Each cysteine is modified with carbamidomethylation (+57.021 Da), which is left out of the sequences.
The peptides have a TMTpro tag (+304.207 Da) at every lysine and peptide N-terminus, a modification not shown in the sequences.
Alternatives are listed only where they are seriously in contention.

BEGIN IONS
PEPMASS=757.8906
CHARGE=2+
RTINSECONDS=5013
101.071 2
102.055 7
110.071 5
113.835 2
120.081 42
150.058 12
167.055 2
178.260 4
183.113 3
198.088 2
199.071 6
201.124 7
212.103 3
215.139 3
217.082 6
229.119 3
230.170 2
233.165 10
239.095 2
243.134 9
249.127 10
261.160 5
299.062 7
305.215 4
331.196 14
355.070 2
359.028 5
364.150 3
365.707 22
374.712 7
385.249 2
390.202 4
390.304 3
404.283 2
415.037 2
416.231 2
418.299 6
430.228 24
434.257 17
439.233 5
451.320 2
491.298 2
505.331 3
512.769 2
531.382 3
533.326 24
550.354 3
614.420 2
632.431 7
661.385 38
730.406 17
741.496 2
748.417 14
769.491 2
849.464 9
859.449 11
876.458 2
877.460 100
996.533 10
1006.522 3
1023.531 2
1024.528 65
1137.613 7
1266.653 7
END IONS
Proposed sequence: EVQSEFIEVM (0.99)
Mods: only the fixed ones
Elemental formula: C61[13C]7H108N12[15N]2O22S
Precursor error: +0.5 ppm
Bonds covered: 9 of 9
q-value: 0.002
Precursor neutral mass: 1513.767 Da
Specificity: one end was not made by the enzyme
Peak annotations:
101.071 Q immonium
102.055 E immonium
120.081 F immonium
150.058 y1
199.071 internal-SE-H2O
201.124 internal-EV-CO
215.139 internal-IE-CO
217.082 internal-SE
229.119 internal-EV
233.165 internal-FI-CO
243.134 internal-IE
249.127 y2
261.160 internal-FI
305.215 intact tag
364.150 internal-SEF
390.202 internal-EFI
434.257 b1
505.331 a2
533.326 b2
661.385 b3
730.406 b4-H2O
748.417 b4
849.464 a5
859.449 b5-H2O
877.460 b5
996.533 a6
1006.522 b6-H2O
1024.528 b6
1137.613 b7
1266.653 b8

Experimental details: Origin (species): Mus musculus. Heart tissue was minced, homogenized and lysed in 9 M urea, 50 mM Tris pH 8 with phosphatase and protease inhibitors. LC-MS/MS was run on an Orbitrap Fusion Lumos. The sample: material: heart. The peptides result from digestion with trypsin. Instrument: Orbitrap Fusion Lumos; fragmentation: HCD.